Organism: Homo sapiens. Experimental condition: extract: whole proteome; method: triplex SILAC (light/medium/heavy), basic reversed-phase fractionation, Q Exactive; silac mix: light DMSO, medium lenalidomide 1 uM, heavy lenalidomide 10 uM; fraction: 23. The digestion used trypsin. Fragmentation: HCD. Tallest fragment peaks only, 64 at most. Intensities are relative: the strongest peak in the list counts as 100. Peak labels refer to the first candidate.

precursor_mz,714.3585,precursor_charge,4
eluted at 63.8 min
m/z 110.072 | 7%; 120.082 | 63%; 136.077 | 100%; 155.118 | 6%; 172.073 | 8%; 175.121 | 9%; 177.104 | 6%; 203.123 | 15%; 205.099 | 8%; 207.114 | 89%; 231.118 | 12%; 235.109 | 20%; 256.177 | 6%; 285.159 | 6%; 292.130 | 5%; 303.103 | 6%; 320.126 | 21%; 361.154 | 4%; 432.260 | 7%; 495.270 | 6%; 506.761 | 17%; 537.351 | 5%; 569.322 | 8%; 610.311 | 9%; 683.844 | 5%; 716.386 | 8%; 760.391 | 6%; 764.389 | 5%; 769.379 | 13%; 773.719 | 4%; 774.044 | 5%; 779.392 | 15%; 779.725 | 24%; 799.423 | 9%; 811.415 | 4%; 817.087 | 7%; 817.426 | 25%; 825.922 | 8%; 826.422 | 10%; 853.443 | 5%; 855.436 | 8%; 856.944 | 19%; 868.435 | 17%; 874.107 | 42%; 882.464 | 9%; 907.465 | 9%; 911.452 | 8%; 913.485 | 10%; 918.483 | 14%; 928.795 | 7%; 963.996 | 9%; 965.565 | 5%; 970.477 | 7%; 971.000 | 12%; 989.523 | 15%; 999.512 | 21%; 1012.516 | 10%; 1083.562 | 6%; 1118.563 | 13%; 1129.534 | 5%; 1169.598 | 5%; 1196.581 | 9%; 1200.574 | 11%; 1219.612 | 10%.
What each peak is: 110.072 imm(H), 120.082 imm(F), 136.077 imm(Y), 172.073 int GN, 175.121 y(1), 207.114 a(2), 235.109 b(2), 285.159 y(4) 2+, 292.130 b(3), 432.260 y(3), 495.270 y(8) 2+, 569.322 y(4), 610.311 y(10) 2+, 683.844 y(11) 2+, 716.386 y(5), 760.391 y(19) 3+, 769.379 y(13) 2+, 779.392 y(20) 3+, 779.725 y(20) 3+ 13C, 799.423 y(6)-H2O, 817.087 y(21) 3+, 817.426 y(6), 825.922 y(14) 2+, 826.422 y(14) 2+ 13C, 874.107 y(23) 3+, 882.464 y(15) 2+, 918.483 y(7), 963.996 y(16) 2+, 989.523 y(8), 1118.563 y(9), 1219.612 y(10)
Leading candidate: AYGNLGNTHYLLGNFTEATTFHKER
Est. probability: 99%
Lower-ranked matches: none
Modifications: none
Elemental formula: C128H188N36O39
Monoisotopic mass: 2853.3834 Da
Error: +7.5 ppm
Cleavages seen: 19 of 24